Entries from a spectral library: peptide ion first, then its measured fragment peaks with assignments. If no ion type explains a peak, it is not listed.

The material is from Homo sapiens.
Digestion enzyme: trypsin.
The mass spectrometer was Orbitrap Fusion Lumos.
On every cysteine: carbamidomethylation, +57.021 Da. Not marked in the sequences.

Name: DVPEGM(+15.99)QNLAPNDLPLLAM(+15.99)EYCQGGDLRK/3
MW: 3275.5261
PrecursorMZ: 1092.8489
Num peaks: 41
187.107 16 a2
199.107 12 internal PE-CO
211.144 12 internal LP
212.103 10 internal PN
227.102 20 internal PE
284.124 14 internal PEG
324.228 13 internal LPL
327.130 61 internal PND
398.167 13 internal APND
416.298 54 y3
431.159 26 internal PEGM(+15.99)
440.214 25 internal PNDL
559.218 17 internal PEGM(+15.99)Q
645.367 26 y6
650.350 9 internal PNDLPL
673.261 20 internal PEGM(+15.99)QN
773.426 16 y7
778.863 10 y13++
851.933 22 y15-CH4SO++
883.931 58 y15++
933.457 33 y8
940.473 18 y16++
1021.483 56 y27+++
1071.477 10 b10
1071.536 31 y19-CH4SO++
1096.521 38 y9
1103.534 100 y19++
1107.055 16 y20-CH4SO++
1139.052 60 y20++
1195.595 11 y21++
1196.095 19 y21++ isotope
1225.563 31 y10
1252.618 11 y22++
1308.606 24 y11-CH4SO
1372.598 30 y11
1379.637 41 y12-CH4SO
1443.635 51 y12
1492.722 14 y13-CH4SO
1556.719 24 y13
1702.857 31 y15-CH4SO
1766.855 55 y15
Certainty: confident, 98%

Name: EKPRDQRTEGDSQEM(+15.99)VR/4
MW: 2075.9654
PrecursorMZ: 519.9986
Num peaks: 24
175.119 16 y1
240.134 21 b2-H2O
274.187 20 y2
330.660 6 y5-H2O++
357.225 16 y3-CH4SO
421.223 46 y3
486.267 35 y4-CH4SO
515.496 15 p-H2O++++
515.744 21 p-NH3++++
515.994 22 p-NH3++++ isotope
532.254 13 y4-H2O
550.265 100 y4
590.297 10 b10-H2O++
607.283 58 y15+++
608.315 16 b5-H2O
626.326 12 b5
647.810 95 b11-H2O++
656.816 50 b11++
661.297 23 y5-NH3
678.325 12 y5
691.327 55 b12-H2O++
755.355 21 b13-H2O++
764.361 29 b13++
828.882 8 b14++
Certainty: confident, 99%

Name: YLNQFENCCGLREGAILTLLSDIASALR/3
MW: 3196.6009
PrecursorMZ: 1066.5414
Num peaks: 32
175.119 13 y1
243.109 23 internal NQ
249.159 41 a2
277.154 21 b2
288.203 9 y2
391.197 14 b3
446.272 12 y4
517.310 32 y5
519.256 11 b4
630.393 85 y6
666.323 11 b5
745.421 42 y7
832.452 100 y8
945.537 80 y9
963.436 11 b16++
963.937 21 b16++ isotope
985.076 17 y19++
1058.620 40 y10
1061.997 13 b18-NH3++
1145.108 20 y21++
1159.667 50 y11
1202.130 32 y22++
1258.145 13 y23-NH3++
1266.649 30 y23++
1272.753 47 y12
1340.185 40 y24++
1340.686 84 y24++ isotope
1395.708 10 y25-NH3++
1404.216 21 y25++
1452.726 9 y26-NH3++
1461.237 24 y26++
1461.738 54 y26++ isotope
Certainty: confident, 99%

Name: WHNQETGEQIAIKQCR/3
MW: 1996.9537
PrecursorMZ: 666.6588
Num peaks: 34
159.091 6 imm. W
175.119 7 y1
243.108 5 internal NQ
324.145 67 b2
352.696 9 y5++
372.152 5 internal NQE
388.216 12 y6++
416.179 6 internal QETG
418.669 5 b7-NH3++
438.188 11 b3
463.208 20 y3
508.788 5 y8++
555.733 12 b9++
566.247 5 b4
591.303 27 y4
604.632 49 y15+++
612.276 5 b10++
652.343 12 y11++
660.983 58 p-NH3+++
704.388 28 y5
716.865 9 y12++
772.381 7 y13-NH3++
775.424 47 y6
780.892 7 y13++
829.405 10 y14-NH3++
837.915 100 y14++
888.508 19 y7
906.444 10 y15++
982.400 13 b8
1016.561 6 y8
1093.435 5 b9-NH3
1110.459 18 b9
1145.609 5 y9
1202.629 8 y10
Certainty: confident, 99%

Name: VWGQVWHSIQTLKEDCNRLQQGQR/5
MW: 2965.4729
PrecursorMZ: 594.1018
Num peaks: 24
159.092 48 imm. W
175.119 12 y1
258.160 86 a2
286.155 59 b2
471.235 16 b4
580.293 28 y9++
625.319 36 y15+++
637.805 25 y10++
652.830 13 b11-H2O++
663.010 13 y16+++
692.020 32 y17+++
692.355 49 y17+++ isotope
702.326 56 y11++
737.706 88 y18+++
766.373 62 y12++
799.733 59 y19+++
800.067 100 y19+++ isotope
822.915 21 y13++
832.756 38 y20+++
873.438 31 y14++
894.449 25 y22+++
937.470 13 y15++
937.970 21 y15++ isotope
1037.525 39 y17++
Certainty: confident, 99%